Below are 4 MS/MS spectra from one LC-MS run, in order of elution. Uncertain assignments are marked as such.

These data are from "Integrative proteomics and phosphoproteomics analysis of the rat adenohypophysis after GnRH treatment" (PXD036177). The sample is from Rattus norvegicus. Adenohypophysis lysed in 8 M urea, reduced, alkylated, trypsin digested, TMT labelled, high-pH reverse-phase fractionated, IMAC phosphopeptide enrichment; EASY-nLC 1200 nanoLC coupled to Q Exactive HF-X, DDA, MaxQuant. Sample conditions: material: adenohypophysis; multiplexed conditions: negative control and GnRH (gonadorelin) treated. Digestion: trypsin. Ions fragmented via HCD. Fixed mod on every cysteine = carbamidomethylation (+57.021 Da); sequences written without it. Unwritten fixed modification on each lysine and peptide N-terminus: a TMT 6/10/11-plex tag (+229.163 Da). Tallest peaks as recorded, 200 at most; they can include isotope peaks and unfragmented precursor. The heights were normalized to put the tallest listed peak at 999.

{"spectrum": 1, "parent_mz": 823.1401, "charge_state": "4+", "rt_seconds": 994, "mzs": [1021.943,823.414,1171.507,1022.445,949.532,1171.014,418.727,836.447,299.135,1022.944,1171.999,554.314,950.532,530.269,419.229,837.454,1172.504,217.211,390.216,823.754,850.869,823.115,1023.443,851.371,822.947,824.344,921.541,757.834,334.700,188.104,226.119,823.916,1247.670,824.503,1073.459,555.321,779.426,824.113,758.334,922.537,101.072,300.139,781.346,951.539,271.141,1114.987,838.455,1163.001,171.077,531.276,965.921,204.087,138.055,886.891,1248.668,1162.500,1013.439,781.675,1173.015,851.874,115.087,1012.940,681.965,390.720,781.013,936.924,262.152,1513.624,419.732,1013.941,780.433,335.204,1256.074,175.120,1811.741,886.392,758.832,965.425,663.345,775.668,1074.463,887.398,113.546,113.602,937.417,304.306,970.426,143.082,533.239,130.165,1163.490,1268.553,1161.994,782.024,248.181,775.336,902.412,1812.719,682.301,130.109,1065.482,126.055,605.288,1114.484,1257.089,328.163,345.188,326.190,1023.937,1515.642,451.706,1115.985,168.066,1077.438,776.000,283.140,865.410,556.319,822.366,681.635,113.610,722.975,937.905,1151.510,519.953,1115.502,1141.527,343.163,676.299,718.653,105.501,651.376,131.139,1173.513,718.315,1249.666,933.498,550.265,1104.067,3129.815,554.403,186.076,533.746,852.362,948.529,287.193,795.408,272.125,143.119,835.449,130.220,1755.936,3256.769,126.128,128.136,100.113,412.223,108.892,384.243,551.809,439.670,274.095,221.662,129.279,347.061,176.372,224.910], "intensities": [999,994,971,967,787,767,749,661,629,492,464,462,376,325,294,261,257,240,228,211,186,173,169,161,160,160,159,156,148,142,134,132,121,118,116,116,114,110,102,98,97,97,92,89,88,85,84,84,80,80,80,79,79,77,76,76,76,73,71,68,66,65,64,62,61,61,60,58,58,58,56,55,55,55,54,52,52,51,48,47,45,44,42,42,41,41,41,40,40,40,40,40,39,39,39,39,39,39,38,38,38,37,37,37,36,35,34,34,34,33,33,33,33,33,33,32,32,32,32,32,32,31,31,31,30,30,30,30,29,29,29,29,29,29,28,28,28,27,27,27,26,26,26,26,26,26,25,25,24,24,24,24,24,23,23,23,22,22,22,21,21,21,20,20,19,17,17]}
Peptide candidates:
#1 GPP(ox)GPQGLP(ox)GQP(ox)GTAGEP(ox)GRDGNP(ox)GSDGQP(ox)GR, likely
Fragment ions:
| m/z | ion |
|---|---|
| 101.072 | imm. Q |
| 126.128 | reporter ion |
| 128.136 | reporter ion |
| 131.139 | reporter ion |
| 143.082 | int. P(ox)G-CO |
| 171.077 | int. P(ox)G |
| 175.120 | y1 |
| 226.119 | int. PQ |
| 272.125 | int. P(ox)GT |
| 283.140 | int. GPQ |
| 287.193 | b1 |
| 299.135 | int. P(ox)GQ |
| 300.139 | int. P(ox)GQ isotope |
| 328.163 | y3-NH3 |
| 343.163 | int. P(ox)GTA |
| 345.188 | y3 |
| 384.243 | b2 |
| 412.223 | int. QGLP(ox) |
| 451.706 | y9(2+) |
| 530.269 | y5 |
| 531.276 | y5 isotope |
| 550.265 | int. PP(ox)GPQG |
| 554.314 | b4 |
| 555.321 | b4 isotope |
| 651.376 | b5 |
| 681.635 | y21(3+) |
| 681.965 | y21(3+) isotope |
| 682.301 | y21(3+) 2nd isotope |
| 757.834 | y15(2+) |
| 758.334 | y15(2+) isotope |
| 758.832 | y15(2+) 2nd isotope |
| 779.426 | b6 |
| 780.433 | b6 isotope |
| 781.013 | y24(3+) |
| 781.346 | y24(3+) isotope |
| 781.675 | y24(3+) 2nd isotope |
| 836.447 | b7 |
| 837.454 | b7 isotope |
| 838.455 | b7 2nd isotope |
| 850.869 | y17(2+) |
| 851.371 | y17(2+) isotope |
| 851.874 | y17(2+) 2nd isotope |
| 886.392 | y18(2+) |
| 886.891 | y18(2+) isotope |
| 887.398 | y18(2+) 2nd isotope |
| 902.412 | y9 |
| 921.541 | a8 |
| 922.537 | a8 isotope |
| 936.924 | y19(2+) |
| 949.532 | b8 |
| 950.532 | b8 isotope |
| 951.539 | b8 2nd isotope |
| 965.425 | y20(2+) |
| 965.921 | y20(2+) isotope |
| 1012.940 | y21-H2O(2+) |
| 1013.439 | y21-H2O(2+) isotope |
| 1013.941 | y21-H2O(2+) 2nd isotope |
| 1021.943 | y21(2+) |
| 1022.445 | y21(2+) isotope |
| 1022.944 | y21(2+) 2nd isotope |
| 1023.443 | y21(2+) 3rd isotope |
| 1073.459 | y11 |
| 1074.463 | y11 isotope |
| 1077.438 | y22-NH3(2+) |
| 1114.484 | y23(2+) |
| 1114.987 | y23(2+) isotope |
| 1161.994 | y24-H2O(2+) |
| 1162.500 | y24-NH3(2+) |
| 1163.001 | y24-NH3(2+) isotope |
| 1171.014 | y24(2+) |
| 1171.507 | y24(2+) isotope |
| 1171.999 | y24(2+) 2nd isotope |
| 1172.504 | y24(2+) 3rd isotope |
| 1247.670 | b11 |
| 1248.668 | b11 isotope |
| 1249.666 | b11 2nd isotope |
| 1256.074 | y26(2+) |

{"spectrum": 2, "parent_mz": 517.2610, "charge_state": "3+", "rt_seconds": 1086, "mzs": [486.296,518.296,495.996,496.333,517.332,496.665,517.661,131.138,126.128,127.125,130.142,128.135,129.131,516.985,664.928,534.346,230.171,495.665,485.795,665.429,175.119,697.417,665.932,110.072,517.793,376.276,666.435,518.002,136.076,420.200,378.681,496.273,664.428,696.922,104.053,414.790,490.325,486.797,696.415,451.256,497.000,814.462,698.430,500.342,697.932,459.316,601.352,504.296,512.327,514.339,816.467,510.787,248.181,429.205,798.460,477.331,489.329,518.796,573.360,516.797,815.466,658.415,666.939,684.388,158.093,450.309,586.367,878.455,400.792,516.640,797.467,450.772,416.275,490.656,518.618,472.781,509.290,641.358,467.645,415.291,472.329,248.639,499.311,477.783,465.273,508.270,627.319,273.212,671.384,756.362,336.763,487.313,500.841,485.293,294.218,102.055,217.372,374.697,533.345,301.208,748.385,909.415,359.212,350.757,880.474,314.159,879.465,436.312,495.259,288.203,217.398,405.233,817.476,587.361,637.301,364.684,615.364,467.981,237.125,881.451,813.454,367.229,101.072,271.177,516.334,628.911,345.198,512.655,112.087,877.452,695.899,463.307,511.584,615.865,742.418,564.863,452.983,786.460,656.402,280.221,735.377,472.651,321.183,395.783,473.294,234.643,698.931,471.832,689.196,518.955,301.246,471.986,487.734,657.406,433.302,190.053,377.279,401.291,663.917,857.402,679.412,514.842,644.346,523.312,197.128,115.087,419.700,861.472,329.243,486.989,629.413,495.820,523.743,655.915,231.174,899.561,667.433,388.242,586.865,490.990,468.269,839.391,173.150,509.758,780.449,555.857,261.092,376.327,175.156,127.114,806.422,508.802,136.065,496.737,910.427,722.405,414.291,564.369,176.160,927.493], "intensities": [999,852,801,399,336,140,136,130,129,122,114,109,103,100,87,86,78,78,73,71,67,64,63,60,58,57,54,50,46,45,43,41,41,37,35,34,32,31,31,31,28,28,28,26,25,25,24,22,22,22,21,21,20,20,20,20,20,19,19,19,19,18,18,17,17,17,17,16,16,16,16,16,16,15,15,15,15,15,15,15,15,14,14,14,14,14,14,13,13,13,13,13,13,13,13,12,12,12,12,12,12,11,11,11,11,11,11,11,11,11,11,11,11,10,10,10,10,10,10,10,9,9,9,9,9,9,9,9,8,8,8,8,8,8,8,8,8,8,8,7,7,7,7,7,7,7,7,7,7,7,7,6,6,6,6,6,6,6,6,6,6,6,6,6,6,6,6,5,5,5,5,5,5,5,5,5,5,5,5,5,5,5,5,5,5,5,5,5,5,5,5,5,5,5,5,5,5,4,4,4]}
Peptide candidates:
#1 DYQ(deam)SGQHVMVR, unlikely
Fragment ions:
| m/z | ion |
|---|---|
| 101.072 | imm. Q |
| 104.053 | imm. M |
| 110.072 | imm. H |
| 112.087 | imm. R-NH3 |
| 126.128 | reporter ion |
| 127.125 | reporter ion |
| 128.135 | reporter ion |
| 129.131 | reporter ion |
| 130.142 | reporter ion |
| 131.138 | reporter ion |
| 136.076 | imm. Y |
| 158.093 | y1-NH3 |
| 175.119 | y1 |
| 230.171 | whole tag |
| 231.174 | whole tag isotope |
| 321.183 | y5(2+) |
| 345.198 | b1 |
| 405.233 | y3 |
| 504.296 | y4 |
| 508.270 | b2 |
| 511.584 | prec-NH3(3+) |
| 523.743 | b7(2+) |
| 637.301 | b3 |
| 641.358 | y5 |
| 909.415 | b6 |
| 910.427 | b6 isotope |

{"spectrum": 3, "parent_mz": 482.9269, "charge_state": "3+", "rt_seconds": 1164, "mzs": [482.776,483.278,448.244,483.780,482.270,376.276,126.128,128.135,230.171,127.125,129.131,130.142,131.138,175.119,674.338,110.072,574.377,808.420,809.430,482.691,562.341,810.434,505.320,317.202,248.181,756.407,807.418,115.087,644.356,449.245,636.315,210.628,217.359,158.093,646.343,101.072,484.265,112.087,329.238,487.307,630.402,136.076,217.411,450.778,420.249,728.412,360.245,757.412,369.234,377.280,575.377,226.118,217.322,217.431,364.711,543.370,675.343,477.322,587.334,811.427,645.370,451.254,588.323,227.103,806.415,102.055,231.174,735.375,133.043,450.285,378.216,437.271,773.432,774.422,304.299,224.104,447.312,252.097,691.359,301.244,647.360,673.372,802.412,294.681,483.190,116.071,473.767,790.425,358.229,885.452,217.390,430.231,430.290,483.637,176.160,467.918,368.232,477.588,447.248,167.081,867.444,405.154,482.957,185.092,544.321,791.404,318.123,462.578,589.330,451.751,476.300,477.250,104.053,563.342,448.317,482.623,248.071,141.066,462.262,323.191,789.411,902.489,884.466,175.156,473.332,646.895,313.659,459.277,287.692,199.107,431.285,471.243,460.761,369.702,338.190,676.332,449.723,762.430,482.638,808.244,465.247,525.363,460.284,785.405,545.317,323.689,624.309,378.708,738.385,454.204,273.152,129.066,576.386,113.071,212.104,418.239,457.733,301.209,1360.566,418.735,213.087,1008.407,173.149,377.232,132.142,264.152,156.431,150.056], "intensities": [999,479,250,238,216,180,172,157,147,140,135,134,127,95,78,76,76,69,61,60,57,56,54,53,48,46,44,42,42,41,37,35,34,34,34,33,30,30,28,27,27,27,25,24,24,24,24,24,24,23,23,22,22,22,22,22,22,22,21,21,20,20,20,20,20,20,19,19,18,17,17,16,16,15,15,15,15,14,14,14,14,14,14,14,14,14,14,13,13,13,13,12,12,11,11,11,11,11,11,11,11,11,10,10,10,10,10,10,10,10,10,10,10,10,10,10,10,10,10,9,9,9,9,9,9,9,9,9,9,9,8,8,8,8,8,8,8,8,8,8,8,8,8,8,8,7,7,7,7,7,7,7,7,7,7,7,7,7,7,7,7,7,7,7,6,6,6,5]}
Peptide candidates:
#1 SMPEQT(-h2o)GEK, probable
Formula: C56[13C]8H105N13[15N]2O20S
Share of listed intensity explained: 34%
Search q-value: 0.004
Fragment ions:
| m/z | ion |
|---|---|
| 101.072 | imm. Q |
| 102.055 | imm. E |
| 104.053 | imm. M |
| 126.128 | reporter ion |
| 127.125 | reporter ion |
| 128.135 | reporter ion |
| 129.131 | reporter ion |
| 130.142 | reporter ion |
| 131.138 | reporter ion |
| 132.142 | reporter ion isotope |
| 230.171 | whole tag |
| 231.174 | whole tag isotope |
| 317.202 | b1 |
| 323.191 | y4(2+) |
| 323.689 | y4(2+) isotope |
| 376.276 | y1 |
| 377.280 | y1 isotope |
| 378.216 | y5-H2O(2+) |
| 378.708 | y5-NH3(2+) |
| 420.249 | a2 |
| 430.231 | b2-H2O |
| 448.244 | b2 |
| 449.245 | b2 isotope |
| 477.250 | prec-NH3(3+) |
| 477.588 | prec-NH3(3+) isotope |
| 487.307 | y2-H2O |
| 505.320 | y2 |
| 545.317 | y3-NH3 |
| 562.341 | y3 |
| 563.342 | y3 isotope |
| 645.370 | y4 |
| 646.343 | a4 |
| 674.338 | b4 |
| 675.343 | b4 isotope |
| 756.407 | y5-NH3 |
| 757.412 | y5-NH3 isotope |
| 773.432 | y5 |
| 884.466 | y6-H2O |
| 885.452 | y6-NH3 |
| 902.489 | y6 |

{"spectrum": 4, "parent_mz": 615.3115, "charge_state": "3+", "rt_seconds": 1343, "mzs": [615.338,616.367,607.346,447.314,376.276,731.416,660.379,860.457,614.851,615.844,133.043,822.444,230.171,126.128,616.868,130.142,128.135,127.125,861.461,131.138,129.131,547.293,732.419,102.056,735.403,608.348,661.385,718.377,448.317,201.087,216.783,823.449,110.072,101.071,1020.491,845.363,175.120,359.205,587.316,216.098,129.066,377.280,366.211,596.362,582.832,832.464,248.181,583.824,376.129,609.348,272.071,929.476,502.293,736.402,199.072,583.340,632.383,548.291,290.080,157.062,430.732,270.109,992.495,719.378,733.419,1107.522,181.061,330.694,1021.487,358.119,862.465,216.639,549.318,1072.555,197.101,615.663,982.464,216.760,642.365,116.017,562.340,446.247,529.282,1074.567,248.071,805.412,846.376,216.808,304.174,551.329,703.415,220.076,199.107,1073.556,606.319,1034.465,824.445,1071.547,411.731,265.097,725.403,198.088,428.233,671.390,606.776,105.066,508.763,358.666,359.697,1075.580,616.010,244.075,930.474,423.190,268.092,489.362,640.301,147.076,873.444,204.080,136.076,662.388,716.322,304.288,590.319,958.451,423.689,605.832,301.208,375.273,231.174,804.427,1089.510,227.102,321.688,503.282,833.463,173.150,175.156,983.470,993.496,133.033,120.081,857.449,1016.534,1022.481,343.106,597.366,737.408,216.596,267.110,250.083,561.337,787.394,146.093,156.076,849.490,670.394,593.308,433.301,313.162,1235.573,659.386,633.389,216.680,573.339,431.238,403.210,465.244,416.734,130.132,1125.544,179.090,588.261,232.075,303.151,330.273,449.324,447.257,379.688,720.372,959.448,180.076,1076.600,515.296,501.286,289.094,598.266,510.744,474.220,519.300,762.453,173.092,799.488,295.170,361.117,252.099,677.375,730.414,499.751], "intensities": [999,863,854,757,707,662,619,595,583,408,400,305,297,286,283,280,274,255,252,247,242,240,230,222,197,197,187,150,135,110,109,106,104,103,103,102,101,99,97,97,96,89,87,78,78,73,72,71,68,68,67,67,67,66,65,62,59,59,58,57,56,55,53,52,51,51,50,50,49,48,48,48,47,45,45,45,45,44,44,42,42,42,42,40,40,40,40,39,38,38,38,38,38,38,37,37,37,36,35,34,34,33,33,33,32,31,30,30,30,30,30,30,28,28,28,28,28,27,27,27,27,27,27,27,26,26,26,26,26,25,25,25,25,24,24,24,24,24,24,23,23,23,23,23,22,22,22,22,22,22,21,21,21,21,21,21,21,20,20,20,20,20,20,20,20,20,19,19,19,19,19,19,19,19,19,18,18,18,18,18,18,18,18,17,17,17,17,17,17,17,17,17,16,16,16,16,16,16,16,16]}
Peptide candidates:
#1 ESTLAECSQCAK as its M+2 isotope, confident
Formula: C69[13C]8H130N18[15N]2O27S2
Share of listed intensity explained: 57%
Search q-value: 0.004
Fragment ions:
| m/z | ion |
|---|---|
| 101.071 | imm. Q |
| 102.056 | imm. E |
| 126.128 | reporter ion |
| 127.125 | reporter ion |
| 128.135 | reporter ion |
| 129.131 | reporter ion |
| 130.132 | reporter ion |
| 130.142 | reporter ion |
| 131.138 | reporter ion |
| 133.043 | imm. C(cam) |
| 173.092 | int. AE-CO |
| 198.088 | int. SQ-H2O |
| 201.087 | int. AE |
| 204.080 | int. CA-CO |
| 216.098 | int. SQ |
| 220.076 | int. CS-CO |
| 230.171 | whole tag |
| 231.174 | whole tag isotope |
| 232.075 | int. CA |
| 248.071 | int. CS |
| 272.071 | int. EC-H2O |
| 290.080 | int. EC |
| 304.174 | y3(2+) |
| 343.106 | int. AEC-H2O |
| 358.119 | int. CSQ-H2O |
| 361.117 | int. AEC |
| 376.129 | int. CSQ |
| 376.276 | y1 |
| 377.280 | y1 isotope |
| 403.210 | y5-NH3(2+) |
| 428.233 | b2-H2O |
| 446.247 | b2 |
| 447.314 | y2 |
| 448.317 | y2 isotope |
| 449.324 | y2 2nd isotope |
| 519.300 | a3 |
| 529.282 | b3-H2O |
| 547.293 | b3 |
| 548.291 | b3 isotope |
| 590.319 | y3-NH3 |
| 607.346 | y3 |
| 608.348 | y3 isotope |
| 609.348 | y3 2nd isotope |
| 632.383 | a4 |
| 633.389 | a4 isotope |
| 642.365 | b4-H2O |
| 660.379 | b4 |
| 661.385 | b4 isotope |
| 662.388 | b4 2nd isotope |
| 718.377 | y4-NH3 |
| 719.378 | y4-NH3 isotope |
| 731.416 | b5 |
| 732.419 | b5 isotope |
| 733.419 | b5 2nd isotope |
| 735.403 | y4 |
| 736.402 | y4 isotope |
| 737.408 | y4 2nd isotope |
| 804.427 | y5-H2O |
| 805.412 | y5-NH3 |
| 832.464 | a6 |
| 833.463 | a6 isotope |
| 860.457 | b6 |
| 861.461 | b6 isotope |
| 862.465 | b6 2nd isotope |
| 982.464 | y6 |
| 983.470 | y6 isotope |
| 992.495 | a7 |
| 993.496 | a7 isotope |
| 1020.491 | b7 |
| 1021.487 | b7 isotope |
| 1089.510 | b8-H2O |
| 1107.522 | b8 |
| 1235.573 | b9 |